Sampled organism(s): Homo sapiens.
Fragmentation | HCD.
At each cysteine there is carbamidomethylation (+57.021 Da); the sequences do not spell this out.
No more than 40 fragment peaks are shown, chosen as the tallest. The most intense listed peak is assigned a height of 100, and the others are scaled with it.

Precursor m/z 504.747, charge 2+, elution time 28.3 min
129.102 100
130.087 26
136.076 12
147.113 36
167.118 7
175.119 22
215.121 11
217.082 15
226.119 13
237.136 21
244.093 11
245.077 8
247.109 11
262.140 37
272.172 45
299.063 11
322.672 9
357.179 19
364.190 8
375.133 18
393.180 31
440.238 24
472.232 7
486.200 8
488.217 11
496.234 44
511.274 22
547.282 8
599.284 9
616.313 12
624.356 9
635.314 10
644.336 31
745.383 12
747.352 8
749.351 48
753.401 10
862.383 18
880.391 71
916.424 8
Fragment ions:
| m/z | ion |
|---|---|
| 129.102 | y1-H2O |
| 130.087 | y1-NH3 |
| 147.113 | y1 |
| 244.093 | internal NE |
| 262.140 | y2 |
| 357.179 | internal NEI |
| 375.133 | internal MNE |
| 393.180 | y3 |
| 486.200 | b4-NH3 |
| 488.217 | internal MNEI |
| 496.234 | parent-NH3 2+ |
| 599.284 | b5-NH3 |
| 616.313 | b5 |
| 747.352 | b6 |
| 749.351 | y6 |
| 862.383 | b7 |
| 880.391 | y7 |
Candidate: KMNEIMDK
Estimated confidence: 0.99
Formula: C41H73N11O14S2; Observed mass: 1007.479 Da; Order not shown by the fragments: N3-I5